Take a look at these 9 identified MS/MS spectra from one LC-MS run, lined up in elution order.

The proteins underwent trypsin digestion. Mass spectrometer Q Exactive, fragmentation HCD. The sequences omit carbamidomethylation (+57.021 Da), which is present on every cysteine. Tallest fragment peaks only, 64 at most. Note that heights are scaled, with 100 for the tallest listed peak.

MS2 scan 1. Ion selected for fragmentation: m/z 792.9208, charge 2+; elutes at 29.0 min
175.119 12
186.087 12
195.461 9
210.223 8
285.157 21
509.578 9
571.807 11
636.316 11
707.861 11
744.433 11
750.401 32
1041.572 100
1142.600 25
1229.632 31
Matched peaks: y1 +R 175.119; y6 744.433; y9 +PAE 1041.572; y10 +T 1142.600; y10++ 571.807; y11 +S 1229.632; y13++ +NA 707.861; b3 +VAN 285.157; AN internal 186.087
Sequence: VANASTPAEQAELKR 0.99
Theoretical neutral mass: 1583.8267 Da

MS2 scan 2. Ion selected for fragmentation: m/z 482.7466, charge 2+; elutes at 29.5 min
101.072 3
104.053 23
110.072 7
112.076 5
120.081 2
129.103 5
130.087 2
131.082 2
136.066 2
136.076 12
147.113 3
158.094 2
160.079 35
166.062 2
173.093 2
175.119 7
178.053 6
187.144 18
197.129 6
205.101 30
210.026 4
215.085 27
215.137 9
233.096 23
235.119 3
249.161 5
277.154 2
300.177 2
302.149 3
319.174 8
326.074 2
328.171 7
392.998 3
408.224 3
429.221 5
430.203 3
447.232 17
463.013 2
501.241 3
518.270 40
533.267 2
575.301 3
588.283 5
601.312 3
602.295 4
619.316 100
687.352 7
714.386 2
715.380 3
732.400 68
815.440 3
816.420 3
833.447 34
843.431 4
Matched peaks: y1 +R 175.119; y3 +SG 319.174; y6 +TAQ 619.316; y7 +I 732.400; y8 +T 833.447; b2 +MT 233.096; b4 +IT 447.232; y1-NH3 158.094; y3-NH3 302.149; y4-NH3 430.203; y5-NH3 501.241; y6-H2O 601.312; y6-NH3 602.295; y7-H2O 714.386; y7-NH3 715.380; y8-H2O 815.440; y8-NH3 816.420; y8-H2O++ 408.224; b2-H2O 215.085; b3-H2O 328.171; b4-H2O 429.221; a2 205.101; TA internal 173.093; TI-CO internal 187.144; TI-H2O internal 197.129; TI internal 215.137; imm. Q 101.072; imm. M 104.053
Sequence: MTITAQSGR 0.99
Theoretical neutral mass: 963.4808 Da

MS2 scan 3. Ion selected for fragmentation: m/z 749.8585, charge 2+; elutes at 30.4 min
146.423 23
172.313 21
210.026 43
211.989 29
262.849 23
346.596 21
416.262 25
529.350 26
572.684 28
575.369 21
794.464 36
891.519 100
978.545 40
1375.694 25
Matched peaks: y3 +LQR 416.262; y4 +L 529.350; y6 +HQ 794.464; y7 +P 891.519; y8 +S 978.545
Sequence: SEGSCSPHQLLQR 0.90
Theoretical neutral mass: 1497.6994 Da

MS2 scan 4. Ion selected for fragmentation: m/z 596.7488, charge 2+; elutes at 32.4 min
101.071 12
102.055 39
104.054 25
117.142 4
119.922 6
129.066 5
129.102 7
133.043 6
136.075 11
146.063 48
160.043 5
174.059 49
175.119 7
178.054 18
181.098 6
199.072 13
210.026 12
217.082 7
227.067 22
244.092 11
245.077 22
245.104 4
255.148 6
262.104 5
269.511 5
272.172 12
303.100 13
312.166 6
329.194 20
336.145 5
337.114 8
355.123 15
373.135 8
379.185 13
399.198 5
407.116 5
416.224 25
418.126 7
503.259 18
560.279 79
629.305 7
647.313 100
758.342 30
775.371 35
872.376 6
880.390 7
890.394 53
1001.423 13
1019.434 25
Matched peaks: y1 +R 175.119; y2 +P 272.172; y3 +G 329.194; y4 +S 416.224; y5 +S 503.259; y6 +G 560.279; y7 +S 647.313; y8 +Q 775.371; y9 +D 890.394; y10 +E 1019.434; b1 +[+42.0106]-M 174.059; b2 +E 303.100; b3 +D 418.126; y2-NH3 255.148; y3-NH3 312.166; y4-NH3 399.198; y7-H2O 629.305; y8-NH3 758.342; y8-H2O++ 379.185; y9-H2O 872.376; y10-H2O 1001.423; a1 146.063; ED-CO internal 217.082; ED-H2O internal 227.067; DQ internal 244.092; ED internal 245.077; EDQ-H2O internal 355.123; EDQ internal 373.135; imm. Q 101.071; imm. E 102.055; imm. M 104.054
Sequence: [+42.0106]-MEDQSGSSGPR 0.99
Theoretical neutral mass: 1191.4826 Da

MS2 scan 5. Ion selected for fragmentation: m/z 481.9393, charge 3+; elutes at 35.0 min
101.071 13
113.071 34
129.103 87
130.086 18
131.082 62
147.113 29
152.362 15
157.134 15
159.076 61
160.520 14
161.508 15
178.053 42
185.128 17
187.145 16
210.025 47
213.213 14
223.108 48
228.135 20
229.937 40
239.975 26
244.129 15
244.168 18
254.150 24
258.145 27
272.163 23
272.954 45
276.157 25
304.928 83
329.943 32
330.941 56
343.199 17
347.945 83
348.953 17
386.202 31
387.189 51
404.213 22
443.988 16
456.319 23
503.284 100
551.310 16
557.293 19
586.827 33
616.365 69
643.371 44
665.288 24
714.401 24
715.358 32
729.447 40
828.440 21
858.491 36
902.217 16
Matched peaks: y1 +K 147.113; y2 +E 276.157; y3 +Q 404.213; y4 +V 503.284; y5 +I 616.365; y6 +I 729.447; y7 +E 858.491; y9++ +DK 551.310; y10++ +A 586.827; y11++ +L 643.371; b2 +GT 159.076; b3 +L 272.163; b4 +A 343.199; b7 +DKE 715.358; b8 +I 828.440; y1-H2O 129.103; y1-NH3 130.086; y2-H2O 258.145; y3-H2O 386.202; y3-NH3 387.189; b3-H2O 254.150; a2 131.082; a3 244.168; LA-CO internal 157.134; LA internal 185.128; VQ internal 228.135; DK internal 244.129; imm. Q 101.071
Sequence: GTLADKEIIVQEK 0.99
Theoretical neutral mass: 1442.7981 Da

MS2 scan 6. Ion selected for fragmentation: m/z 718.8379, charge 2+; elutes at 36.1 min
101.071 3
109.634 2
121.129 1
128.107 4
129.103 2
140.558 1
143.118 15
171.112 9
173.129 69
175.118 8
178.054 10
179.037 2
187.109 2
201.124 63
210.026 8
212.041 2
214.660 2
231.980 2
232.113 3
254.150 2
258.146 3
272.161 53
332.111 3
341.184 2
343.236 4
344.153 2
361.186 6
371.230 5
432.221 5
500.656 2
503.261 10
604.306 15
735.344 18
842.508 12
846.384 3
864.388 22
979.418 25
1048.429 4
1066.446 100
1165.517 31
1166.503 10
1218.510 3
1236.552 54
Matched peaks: y1 +R 175.118; y3 +GE 361.186; y4 +A 432.221; y5 +A 503.261; y6 +T 604.306; y7 +M 735.344; y8 +E 864.388; y9 +D 979.418; y10 +S 1066.446; y11 +V 1165.517; y12 +A 1236.552; b2 +TV 201.124; b3 +A 272.161; b4 +V 371.230; y3-NH3 344.153; y8-H2O 846.384; y10-H2O 1048.429; b3-H2O 254.150; a2 173.129; a4 343.236; VA-CO internal 143.118; VA internal 171.112; VS internal 187.109; AVS internal 258.146; SDE internal 332.111
Sequence: TVAVSDEMTAAGER 0.99
Theoretical neutral mass: 1435.6613 Da

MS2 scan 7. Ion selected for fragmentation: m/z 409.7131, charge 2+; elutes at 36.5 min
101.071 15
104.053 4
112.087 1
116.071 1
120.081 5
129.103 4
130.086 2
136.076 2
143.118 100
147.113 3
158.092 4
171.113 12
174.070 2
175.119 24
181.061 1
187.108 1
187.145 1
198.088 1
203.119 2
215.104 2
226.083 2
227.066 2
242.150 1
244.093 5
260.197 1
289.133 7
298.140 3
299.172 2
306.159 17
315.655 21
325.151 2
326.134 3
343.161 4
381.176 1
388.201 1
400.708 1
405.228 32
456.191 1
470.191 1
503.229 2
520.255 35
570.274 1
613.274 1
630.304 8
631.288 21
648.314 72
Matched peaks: y1 +R 175.119; y2 +M 306.159; y3 +V 405.228; y4 +D 520.255; y5 +Q 648.314; b2 +GI 171.113; b3 +Q 299.172; y1-NH3 158.092; y2-NH3 289.133; y3-NH3 388.201; y4-NH3 503.229; y5-H2O 630.304; y5-NH3 631.288; y5-H2O++ 315.655; a2 143.118; prec-H2O++ 400.708; DV-CO internal 187.108; DV internal 215.104; IQ internal 242.150; QD internal 244.093; QDV internal 343.161; imm. Q 101.071; imm. M 104.053; imm. R-NH3 112.087
Sequence: GIQDVMR 0.99
Theoretical neutral mass: 817.4116 Da

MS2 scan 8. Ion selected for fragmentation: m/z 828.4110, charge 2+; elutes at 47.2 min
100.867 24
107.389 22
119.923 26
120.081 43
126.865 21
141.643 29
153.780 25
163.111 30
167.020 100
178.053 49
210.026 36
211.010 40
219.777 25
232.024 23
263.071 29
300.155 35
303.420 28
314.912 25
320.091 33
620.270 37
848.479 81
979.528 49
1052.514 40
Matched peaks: y7 848.479; y8 +M 979.528; b2 +M[+15.9949]D 263.071; b3 +G 320.091; imm. F 120.081
Sequence: M[+15.9949]DGPFIMPVVDKYK 0.90
Theoretical neutral mass: 1654.8099 Da

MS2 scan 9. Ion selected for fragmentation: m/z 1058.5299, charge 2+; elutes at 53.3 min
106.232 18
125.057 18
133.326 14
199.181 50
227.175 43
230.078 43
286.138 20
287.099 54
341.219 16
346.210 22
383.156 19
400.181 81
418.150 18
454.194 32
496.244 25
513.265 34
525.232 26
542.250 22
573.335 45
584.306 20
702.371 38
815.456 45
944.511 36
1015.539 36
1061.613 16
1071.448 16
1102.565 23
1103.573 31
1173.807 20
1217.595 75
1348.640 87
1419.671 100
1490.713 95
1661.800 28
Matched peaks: y3 +QAK 346.210; y5 +NL 573.335; y6 +E 702.371; y7 +L 815.456; y8 +E 944.511; y9 +A 1015.539; y10 +S 1102.565; y11 +D 1217.595; y12 +M 1348.640; y13 +A 1419.671; y14 +A 1490.713; b2 +II 227.175; b3 +N 341.219; b5 +DG 513.265; b5-NH3 496.244; a2 199.181; ND internal 230.078; DGL internal 286.138; NDG internal 287.099; INDG internal 400.181; y10 M+1 1103.573
Sequence: IINDGLAAMDSAELENLQAK 0.99
Theoretical neutral mass: 2115.0518 Da